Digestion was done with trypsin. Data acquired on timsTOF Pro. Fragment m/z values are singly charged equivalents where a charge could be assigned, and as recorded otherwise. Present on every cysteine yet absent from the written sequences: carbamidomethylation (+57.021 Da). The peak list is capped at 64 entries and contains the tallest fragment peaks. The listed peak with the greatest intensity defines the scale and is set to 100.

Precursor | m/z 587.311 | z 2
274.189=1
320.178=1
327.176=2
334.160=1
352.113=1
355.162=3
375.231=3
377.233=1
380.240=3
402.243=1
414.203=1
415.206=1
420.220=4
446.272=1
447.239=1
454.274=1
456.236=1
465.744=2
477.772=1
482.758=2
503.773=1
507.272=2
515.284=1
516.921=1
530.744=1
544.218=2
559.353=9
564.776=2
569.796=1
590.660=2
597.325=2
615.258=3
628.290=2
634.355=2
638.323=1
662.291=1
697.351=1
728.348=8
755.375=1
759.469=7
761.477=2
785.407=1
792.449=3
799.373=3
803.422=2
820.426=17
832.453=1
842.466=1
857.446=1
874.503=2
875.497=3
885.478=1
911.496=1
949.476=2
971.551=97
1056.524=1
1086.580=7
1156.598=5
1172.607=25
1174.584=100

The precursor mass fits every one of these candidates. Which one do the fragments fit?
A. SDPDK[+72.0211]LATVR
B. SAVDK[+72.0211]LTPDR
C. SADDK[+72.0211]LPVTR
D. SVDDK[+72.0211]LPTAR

A. b and y ions matched to peaks: 12 for A, 1 for B, 3 for C and 2 for D.

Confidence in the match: good
What each peak is: 274.189 [y2+]; 375.231 [y3+]; 380.240 [y6++]; 446.272 [y4+]; 477.772 [y8-NH3++]; 559.353 [y5+]; 597.325 [int(PDK[+72.0211]LA)]; 615.258 [b5+]; 728.348 [b6+]; 759.469 [y6+]; 799.373 [b7+]; 874.503 [y7+]; 971.551 [y8+]; 1086.580 [y9+]